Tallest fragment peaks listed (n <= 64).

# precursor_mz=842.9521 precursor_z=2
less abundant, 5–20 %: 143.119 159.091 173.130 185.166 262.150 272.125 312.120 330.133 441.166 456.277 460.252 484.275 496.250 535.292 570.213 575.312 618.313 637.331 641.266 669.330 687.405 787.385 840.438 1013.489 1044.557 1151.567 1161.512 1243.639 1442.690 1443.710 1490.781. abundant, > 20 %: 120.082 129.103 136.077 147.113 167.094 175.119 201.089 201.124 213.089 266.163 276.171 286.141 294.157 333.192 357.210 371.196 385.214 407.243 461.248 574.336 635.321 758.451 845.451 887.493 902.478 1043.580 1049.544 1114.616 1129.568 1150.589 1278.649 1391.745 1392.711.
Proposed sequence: H[Carbamidomethyl]VLQTFGPIPEFSR
Confidence: 65%
Close rivals: [Carbamidomethyl]-HVLQTFGPIPEFSR [20%]; other [15%]
These differ only in where the modification sits.
Source protein: Lambda-crystallin homolog (CRYL1, Q9Y2S2)
Protein positions: 261-274
Species: Homo sapiens
Observed mass: 1683.890 Da
Assigned peaks, taking the likeliest candidate:
  175.12 y1
  262.15 y2
  635.32 y5
  845.45 y7
  902.48 y8
  1049.54 y9
  1150.59 y10
  1278.65 y11
  1391.75 y12
  1490.78 y13
  294.16 b2
  407.24 b3
  535.29 b4
  840.44 b7
  167.09 a1
  266.16 a2
  120.08 imm. F

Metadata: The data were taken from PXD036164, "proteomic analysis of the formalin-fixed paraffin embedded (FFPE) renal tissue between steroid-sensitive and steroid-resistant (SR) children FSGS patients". This one is from Homo sapiens. Sample conditions: material: kidney biopsy, formalin-fixed paraffin-embedded; clinical group: focal segmental glomerulosclerosis (children). Peptides were produced with trypsin as the protease. Acquired on Q Exactive HF with HCD.